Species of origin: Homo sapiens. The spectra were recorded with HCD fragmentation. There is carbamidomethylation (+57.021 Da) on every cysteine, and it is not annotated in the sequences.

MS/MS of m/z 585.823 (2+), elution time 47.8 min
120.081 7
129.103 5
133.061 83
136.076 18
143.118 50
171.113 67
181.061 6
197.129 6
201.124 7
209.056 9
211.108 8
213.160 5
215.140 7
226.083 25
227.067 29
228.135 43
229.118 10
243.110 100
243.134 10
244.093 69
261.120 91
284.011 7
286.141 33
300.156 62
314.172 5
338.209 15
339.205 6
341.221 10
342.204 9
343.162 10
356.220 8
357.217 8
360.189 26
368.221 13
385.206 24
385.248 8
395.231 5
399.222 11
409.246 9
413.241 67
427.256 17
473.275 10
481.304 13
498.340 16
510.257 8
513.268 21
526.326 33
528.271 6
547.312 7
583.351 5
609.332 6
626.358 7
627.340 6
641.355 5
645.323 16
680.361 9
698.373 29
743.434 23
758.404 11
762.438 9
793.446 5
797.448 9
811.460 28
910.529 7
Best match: AVELLGDIVQN
How sure: very strong
Calculated mass: 1169.6292 Da
Matched intensity: 74%
Cleavages seen: 9 of 10
Source protein: Cytochrome b-c1 complex subunit 1, mitochondrial (UQCRC1, P31930)
Location: 143-153
Species: Homo sapiens
Precursor neutral mass: 1169.631 Da
Order not shown by the fragments: A1-V2
Peak labels:
120.081 7 none
129.103 5 none
133.061 83 y1
136.076 18 none
143.118 50 a2
171.113 67 b2
181.061 6 none
197.129 6 none
201.124 7 int(VE-CO)
209.056 9 none
211.108 8 int(VE-H2O)
213.160 5 int(IV)
215.140 7 int(EL-CO)
226.083 25 none
227.067 29 none
228.135 43 int(VQ)
229.118 10 int(VE)
243.110 100 y2-H2O
243.134 10 int(EL)
244.093 69 y2-NH3
261.120 91 y2
284.011 7 none
286.141 33 int(LGD)
300.156 62 b3
314.172 5 none
338.209 15 int(ELL-H2O)
339.205 6 none
341.221 10 int(IVQ)
342.204 9 int(VEL)
343.162 10 y3-NH3
356.220 8 int(ELL)
357.217 8 none
360.189 26 y3
368.221 13 none
385.206 24 none
385.248 8 a4
395.231 5 b4-H2O
399.222 11 none
409.246 9 none
413.241 67 b4
427.256 17 none
473.275 10 y4
481.304 13 none
498.340 16 none
510.257 8 none
513.268 21 none
526.326 33 b5
528.271 6 none
547.312 7 none
583.351 5 b6
609.332 6 none
626.358 7 none
627.340 6 none
641.355 5 none
645.323 16 y6
680.361 9 b7-H2O
698.373 29 b7
743.434 23 none
758.404 11 y7
762.438 9 none
793.446 5 b8-H2O
797.448 9 none
811.460 28 b8
910.529 7 b9